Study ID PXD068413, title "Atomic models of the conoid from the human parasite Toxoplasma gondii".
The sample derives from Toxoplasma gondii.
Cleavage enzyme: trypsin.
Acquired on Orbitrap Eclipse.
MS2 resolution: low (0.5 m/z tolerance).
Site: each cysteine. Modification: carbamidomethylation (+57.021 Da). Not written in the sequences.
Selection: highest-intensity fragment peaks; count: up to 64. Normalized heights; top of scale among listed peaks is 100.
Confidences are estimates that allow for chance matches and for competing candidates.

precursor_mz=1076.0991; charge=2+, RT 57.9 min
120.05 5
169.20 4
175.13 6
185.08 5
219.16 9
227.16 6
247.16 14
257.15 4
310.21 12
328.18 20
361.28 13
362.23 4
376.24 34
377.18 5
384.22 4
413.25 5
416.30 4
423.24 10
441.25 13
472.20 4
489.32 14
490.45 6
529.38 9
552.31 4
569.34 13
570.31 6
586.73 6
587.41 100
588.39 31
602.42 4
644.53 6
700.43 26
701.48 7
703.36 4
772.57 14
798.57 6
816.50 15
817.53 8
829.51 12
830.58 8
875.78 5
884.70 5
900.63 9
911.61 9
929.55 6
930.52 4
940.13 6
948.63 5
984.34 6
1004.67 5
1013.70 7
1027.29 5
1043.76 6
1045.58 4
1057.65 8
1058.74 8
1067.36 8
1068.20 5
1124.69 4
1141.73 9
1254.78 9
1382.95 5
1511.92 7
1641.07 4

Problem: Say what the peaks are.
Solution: 175.13 -> y1; 416.30 -> y3; 529.38 -> y4; 644.53 -> y5; 772.57 -> y6; 900.63 -> y7; 1013.70 -> y8; 1141.73 -> y9; 1254.78 -> y10; 1382.95 -> y11; 1511.92 -> y12; 884.70 -> y14^2; 948.63 -> y15^2; 185.08 -> b2; 384.22 -> b4; 1124.69 -> y9-NH3; 1067.36 -> prec-H2O^2

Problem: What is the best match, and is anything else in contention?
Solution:
#1 ALAQQQEQLQLKQDLLQR	99%

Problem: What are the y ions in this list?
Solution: y1, y3, y4, y5, y6, y7, y8, y9, y10, y11, y12, y14 and y15.